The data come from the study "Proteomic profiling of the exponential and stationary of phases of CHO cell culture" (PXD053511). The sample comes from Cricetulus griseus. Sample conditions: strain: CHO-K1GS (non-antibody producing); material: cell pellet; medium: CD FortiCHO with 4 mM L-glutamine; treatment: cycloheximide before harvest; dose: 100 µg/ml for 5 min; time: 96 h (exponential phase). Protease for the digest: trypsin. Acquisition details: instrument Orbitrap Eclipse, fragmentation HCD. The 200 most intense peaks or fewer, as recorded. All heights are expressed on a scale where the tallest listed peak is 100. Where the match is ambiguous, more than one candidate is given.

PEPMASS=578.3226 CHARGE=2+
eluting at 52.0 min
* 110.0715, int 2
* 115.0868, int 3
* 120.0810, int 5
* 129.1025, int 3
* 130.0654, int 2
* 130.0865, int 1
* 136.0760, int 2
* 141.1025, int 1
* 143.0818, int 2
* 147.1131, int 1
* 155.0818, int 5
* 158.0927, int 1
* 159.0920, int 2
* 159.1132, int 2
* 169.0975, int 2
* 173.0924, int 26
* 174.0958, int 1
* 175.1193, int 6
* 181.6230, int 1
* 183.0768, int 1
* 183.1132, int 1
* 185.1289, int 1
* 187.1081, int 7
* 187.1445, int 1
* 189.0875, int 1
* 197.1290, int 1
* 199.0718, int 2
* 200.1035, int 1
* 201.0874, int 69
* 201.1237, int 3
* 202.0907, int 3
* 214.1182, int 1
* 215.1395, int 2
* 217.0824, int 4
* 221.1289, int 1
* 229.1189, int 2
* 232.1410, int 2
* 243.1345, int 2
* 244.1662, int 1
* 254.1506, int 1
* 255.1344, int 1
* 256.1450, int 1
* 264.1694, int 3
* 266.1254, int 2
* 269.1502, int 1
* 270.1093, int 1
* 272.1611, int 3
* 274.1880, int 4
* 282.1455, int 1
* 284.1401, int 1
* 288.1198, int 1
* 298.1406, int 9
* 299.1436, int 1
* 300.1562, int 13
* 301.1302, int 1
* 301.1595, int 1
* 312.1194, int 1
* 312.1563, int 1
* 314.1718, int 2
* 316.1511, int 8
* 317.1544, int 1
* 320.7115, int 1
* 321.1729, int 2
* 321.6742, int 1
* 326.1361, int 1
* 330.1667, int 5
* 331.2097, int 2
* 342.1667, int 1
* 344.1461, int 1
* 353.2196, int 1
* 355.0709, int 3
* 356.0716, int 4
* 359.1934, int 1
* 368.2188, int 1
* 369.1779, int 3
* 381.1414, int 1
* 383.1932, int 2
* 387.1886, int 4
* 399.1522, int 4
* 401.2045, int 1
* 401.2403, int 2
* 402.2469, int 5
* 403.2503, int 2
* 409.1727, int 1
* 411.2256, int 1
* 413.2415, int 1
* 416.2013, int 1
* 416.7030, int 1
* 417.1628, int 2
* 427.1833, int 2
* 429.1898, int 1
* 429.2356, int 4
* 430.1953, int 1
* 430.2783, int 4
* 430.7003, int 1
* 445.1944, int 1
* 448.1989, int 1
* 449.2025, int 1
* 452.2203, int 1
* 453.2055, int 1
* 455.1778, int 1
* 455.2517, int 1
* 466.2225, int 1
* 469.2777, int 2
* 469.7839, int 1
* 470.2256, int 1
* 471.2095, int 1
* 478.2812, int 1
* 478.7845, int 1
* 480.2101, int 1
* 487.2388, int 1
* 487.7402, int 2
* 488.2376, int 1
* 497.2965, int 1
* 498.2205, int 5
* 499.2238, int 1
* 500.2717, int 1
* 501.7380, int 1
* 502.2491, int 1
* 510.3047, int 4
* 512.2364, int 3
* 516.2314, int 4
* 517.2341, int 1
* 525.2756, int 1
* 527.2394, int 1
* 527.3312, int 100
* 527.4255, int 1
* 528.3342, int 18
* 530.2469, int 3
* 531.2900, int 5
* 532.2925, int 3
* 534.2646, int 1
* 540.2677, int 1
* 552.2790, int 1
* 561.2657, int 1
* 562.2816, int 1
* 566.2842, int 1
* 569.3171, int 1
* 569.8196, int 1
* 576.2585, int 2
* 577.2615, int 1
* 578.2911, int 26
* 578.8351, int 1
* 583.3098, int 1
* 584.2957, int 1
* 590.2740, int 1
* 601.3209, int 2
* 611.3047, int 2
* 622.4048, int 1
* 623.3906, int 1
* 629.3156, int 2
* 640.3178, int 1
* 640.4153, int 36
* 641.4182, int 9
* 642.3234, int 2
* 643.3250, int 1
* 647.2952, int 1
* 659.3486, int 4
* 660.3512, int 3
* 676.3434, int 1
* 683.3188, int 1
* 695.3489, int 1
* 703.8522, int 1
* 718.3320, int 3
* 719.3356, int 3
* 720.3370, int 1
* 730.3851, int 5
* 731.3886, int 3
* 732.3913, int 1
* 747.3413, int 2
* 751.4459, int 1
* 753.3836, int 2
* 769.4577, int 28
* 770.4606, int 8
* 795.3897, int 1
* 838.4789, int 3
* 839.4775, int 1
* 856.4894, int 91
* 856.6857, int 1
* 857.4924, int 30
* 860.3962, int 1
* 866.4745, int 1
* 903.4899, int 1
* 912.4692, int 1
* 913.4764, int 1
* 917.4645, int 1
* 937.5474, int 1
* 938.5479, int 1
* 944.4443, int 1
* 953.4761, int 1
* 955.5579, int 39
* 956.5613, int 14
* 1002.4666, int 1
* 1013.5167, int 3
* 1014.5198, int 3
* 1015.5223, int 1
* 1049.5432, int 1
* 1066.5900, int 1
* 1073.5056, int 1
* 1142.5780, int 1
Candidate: AEVSELPGVVR
Chance of being right: 99%
Formula: C50H86N14O17
Calculated mass: 1154.6295 Da
Error: +1.0 ppm
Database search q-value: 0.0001
Residues whose order the peaks leave open: A1-E2, G8-V9
Peak identities: internal PG at 155.0818, y1-NH3 at 158.0927, internal VS-CO at 159.1132, internal VS-H2O at 169.0975, a2 at 173.0924, a2 iso1 at 174.0958, y1 at 175.1193, b2-H2O at 183.0768, internal VS at 187.1081, internal SE-CO at 189.0875, internal SE-H2O at 199.0718, b2 at 201.0874, internal EV-CO at 201.1237, b2 iso1 at 202.0907, internal EL-CO at 215.1395, internal SE at 217.0824, internal EV at 229.1189, internal EL at 243.1345, internal PGV at 254.1506, y5²⁺ at 264.1694, a3 at 272.1611, y2 at 274.1880, b3-H2O at 282.1455, internal EVS-H2O at 298.1406, internal EVS-H2O iso1 at 299.1436, b3 at 300.1562, b3 iso1 at 301.1595, internal SEL-H2O at 312.1563, internal EVS at 316.1511, internal EVS iso1 at 317.1544, y6²⁺ at 320.7115, internal SEL at 330.1667, internal PGVV at 353.2196, a4 at 359.1934, b4-H2O at 369.1779, b4 at 387.1886, internal VSEL at 429.2356, y4 at 430.2783, internal EVSE at 445.1944, y9-H2O²⁺ at 469.2777, y9-H2O²⁺ iso1 at 469.7839, y9²⁺ at 478.2812, y9²⁺ iso1 at 478.7845, a5 at 488.2376, b5-H2O at 498.2205, b5-H2O iso1 at 499.2238, y5-NH3 at 510.3047, b5 at 516.2314, b5 iso1 at 517.2341, y5 at 527.3312, y5 iso1 at 528.3342, parent-H2O²⁺ at 569.3171, parent-H2O²⁺ iso1 at 569.8196, a6 at 601.3209, b6-H2O at 611.3047, y6-NH3 at 623.3906, b6 at 629.3156, y6 at 640.4153, y6 iso1 at 641.4182, y7-H2O at 751.4459, y7 at 769.4577, y7 iso1 at 770.4606, y8-H2O at 838.4789, y8-H2O iso1 at 839.4775, y8 at 856.4894, y8 iso1 at 857.4924, y9-H2O at 937.5474, y9-H2O iso1 at 938.5479, y9 at 955.5579, y9 iso1 at 956.5613, y10-H2O at 1066.5900